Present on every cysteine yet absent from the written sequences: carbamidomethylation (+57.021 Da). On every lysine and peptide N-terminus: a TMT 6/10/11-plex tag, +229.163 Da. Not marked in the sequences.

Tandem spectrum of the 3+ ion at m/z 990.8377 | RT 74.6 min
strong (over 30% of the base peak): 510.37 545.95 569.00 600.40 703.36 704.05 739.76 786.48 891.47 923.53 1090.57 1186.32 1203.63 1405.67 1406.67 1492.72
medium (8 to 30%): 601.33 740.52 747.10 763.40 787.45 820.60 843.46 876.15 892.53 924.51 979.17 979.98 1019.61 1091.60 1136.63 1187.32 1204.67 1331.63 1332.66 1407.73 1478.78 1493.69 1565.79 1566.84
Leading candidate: AIADYQQALQFSPGDAAAHNNLGNVR
Reliability: 90%
Mods: only the fixed ones | Formula: C126[13C]4H201N38[15N]O41 | Theoretical neutral mass: 2969.4947 Da | Precursor mass error: -1.1 ppm | Matched intensity: 82% | Bond coverage: 12 of 25 | Protein: TPR repeat (Synpcc7942_1972, Q31LR7) | Precursor neutral mass: 2969.491 Da
Assigned peaks: y7 = 786.48 | y8 = 923.53 | y11 = 1136.63 | y11^2 = 569.00 | y14 = 1405.67 | y14^2 = 703.36 | y15 = 1492.72 | y15^2 = 747.10 | y16^2 = 820.60 | y22^2 = 1186.32 | b4 = 600.40 | b5 = 763.40 | b6 = 891.47 | b7 = 1019.61 | b7^2 = 510.37 | b8 = 1090.57 | b8^2 = 545.95 | b9 = 1203.63 | b10 = 1331.63 | b11 = 1478.78 | b12 = 1565.79 | b4 iso1 = 601.33 | y7 iso1 = 787.45 | b6 iso1 = 892.53 | y8 iso1 = 924.51 | b8 iso1 = 1091.60 | b9 iso1 = 1204.67 | b10 iso1 = 1332.66 | y14 iso1 = 1406.67 | y15 iso1 = 1493.69 | b12 iso1 = 1566.84

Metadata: The material is from Synechococcus elongatus PCC 7942 = FACHB-805. Peptides were produced with trypsin as the protease. Peptides were fragmented with CID and the spectra were recorded on Orbitrap Fusion Lumos. Fragment m/z values are accurate only to about 0.5.